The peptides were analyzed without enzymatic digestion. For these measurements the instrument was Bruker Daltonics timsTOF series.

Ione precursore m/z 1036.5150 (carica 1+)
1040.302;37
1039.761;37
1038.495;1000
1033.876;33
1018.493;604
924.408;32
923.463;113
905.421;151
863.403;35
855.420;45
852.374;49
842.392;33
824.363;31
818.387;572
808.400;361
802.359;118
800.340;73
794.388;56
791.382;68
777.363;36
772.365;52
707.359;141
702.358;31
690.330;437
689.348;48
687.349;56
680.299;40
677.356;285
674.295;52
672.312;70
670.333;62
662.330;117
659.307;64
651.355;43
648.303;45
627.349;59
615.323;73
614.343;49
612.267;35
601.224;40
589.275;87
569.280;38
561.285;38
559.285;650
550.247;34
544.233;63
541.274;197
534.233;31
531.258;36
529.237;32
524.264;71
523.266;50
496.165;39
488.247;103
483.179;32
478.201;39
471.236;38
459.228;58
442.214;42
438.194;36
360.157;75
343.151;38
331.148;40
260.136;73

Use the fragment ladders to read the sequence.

The precursor m/z of 1036.5150 at charge 1+ translates to a neutral mass of 1035.508 Da.

From the N-terminus, the b series, with one proton (1.007) as its origin:
b? 360.157: +359.150 = an unread stretch
b? 488.247: +128.090 = K
b? 559.285: +71.038 = A
b? 690.330: +131.045 = M
b? 818.387: +128.057 = Q
b? 905.421: +87.034 = S
(MH+ - H2O) less the final b ion: 113.08 = L/I

Putting the steps together: [gap 359.150]KAMQSL. This is not a full sequence. L = Leu or Ile.

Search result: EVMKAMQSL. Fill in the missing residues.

359.150 Da is EVM, whose residues add up to 359.151.
The peptide's calculated mass is 1035.509 Da.

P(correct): 0.99
Identified fragments: 677.356 is y6, 808.400 is y7, 360.157 is b3, 488.247 is b4, 559.285 is b5, 690.330 is b6, 818.387 is b7, 905.421 is b8, 531.258 is y5-H2O, 791.382 is y7-NH3, 471.236 is b4-NH3, 541.274 is b5-H2O, 672.312 is b6-H2O, 662.330 is a6, 1018.493 is precursor-H2O